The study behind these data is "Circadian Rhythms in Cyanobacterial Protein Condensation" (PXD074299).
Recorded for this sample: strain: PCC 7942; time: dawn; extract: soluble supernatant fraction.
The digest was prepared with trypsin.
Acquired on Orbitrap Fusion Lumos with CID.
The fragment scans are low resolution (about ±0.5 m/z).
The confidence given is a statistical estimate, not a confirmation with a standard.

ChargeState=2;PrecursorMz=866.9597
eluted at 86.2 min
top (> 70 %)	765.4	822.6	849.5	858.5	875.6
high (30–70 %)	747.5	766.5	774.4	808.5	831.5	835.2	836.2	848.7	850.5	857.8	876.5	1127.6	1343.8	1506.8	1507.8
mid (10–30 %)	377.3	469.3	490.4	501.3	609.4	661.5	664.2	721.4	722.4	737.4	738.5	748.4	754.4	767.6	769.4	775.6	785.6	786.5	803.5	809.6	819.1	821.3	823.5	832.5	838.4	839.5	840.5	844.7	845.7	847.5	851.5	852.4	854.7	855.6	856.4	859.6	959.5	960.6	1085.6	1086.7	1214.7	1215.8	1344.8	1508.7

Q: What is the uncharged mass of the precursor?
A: Computed: 1731.905 Da. Method: (m/z − 1.00728) × 2.

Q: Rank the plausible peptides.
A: [TMT6plex]-NFGLLTPIEEYHA
Estimated confidence: very high, 99%

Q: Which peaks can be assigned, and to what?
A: 959.5 y8; 661.5 b4; 774.4 b5; 875.6 b6; 1085.6 b8; 1214.7 b9; 1343.8 b10; 1506.8 b11; 822.6 b12++; 501.3 y4-H2O; 847.5 a6; 857.8 parent-H2O++; 775.6 b5 M+1; 876.5 b6 M+1; 1086.7 b8 M+1; 1215.8 b9 M+1; 1344.8 b10 M+1; 1507.8 b11 M+1

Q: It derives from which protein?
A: Rubrerythrin (Synpcc7942_1649, Q31MP0), residues 142 to 154.

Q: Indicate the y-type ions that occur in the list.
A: y8.

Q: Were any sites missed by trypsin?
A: No site was missed.

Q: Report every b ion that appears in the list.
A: b4, b5, b6, b8, b9, b10, b11 and b12.